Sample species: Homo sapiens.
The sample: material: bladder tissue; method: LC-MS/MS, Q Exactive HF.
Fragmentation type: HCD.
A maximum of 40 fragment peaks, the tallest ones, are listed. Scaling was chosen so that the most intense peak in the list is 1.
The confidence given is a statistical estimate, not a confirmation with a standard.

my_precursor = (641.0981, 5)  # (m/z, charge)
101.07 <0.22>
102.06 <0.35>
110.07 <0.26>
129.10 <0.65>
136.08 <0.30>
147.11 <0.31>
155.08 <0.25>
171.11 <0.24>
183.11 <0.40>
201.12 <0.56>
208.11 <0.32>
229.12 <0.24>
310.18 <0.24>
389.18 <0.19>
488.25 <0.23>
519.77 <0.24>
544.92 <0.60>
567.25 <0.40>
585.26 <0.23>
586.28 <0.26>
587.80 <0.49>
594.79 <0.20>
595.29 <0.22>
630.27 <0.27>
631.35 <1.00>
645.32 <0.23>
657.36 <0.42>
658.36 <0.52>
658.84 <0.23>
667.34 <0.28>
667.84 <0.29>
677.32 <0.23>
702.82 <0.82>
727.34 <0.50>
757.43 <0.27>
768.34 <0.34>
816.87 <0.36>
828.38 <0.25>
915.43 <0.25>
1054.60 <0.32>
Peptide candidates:
#1 Q[+0.9840]VNGNAVQLKEEEEPMDTSSVTHTEHYK (70%)
#2 QVN[+0.9840]GNAVQLKEEEEPMDTSSVTHTEHYK (15%)
Localization is not certain.
Fragment assignments, taking the likeliest candidate: 101.07 -> imm Q | 102.06 -> a1 | 110.07 -> imm H | 129.10 -> y1-H2O | 136.08 -> imm Y | 147.11 -> y1 | 171.11 -> int AV | 201.12 -> a2 | 229.12 -> b2 | 310.18 -> y2 | 544.92 -> y14^3+ | 567.25 -> b6-H2O | 585.26 -> b6 | 594.79 -> y10^2+ | 595.29 -> y10^2+ iso1 | 677.32 -> y5 | 702.82 -> y12^2+ | 768.34 -> y13^2+ | 816.87 -> y14^2+ | 915.43 -> y7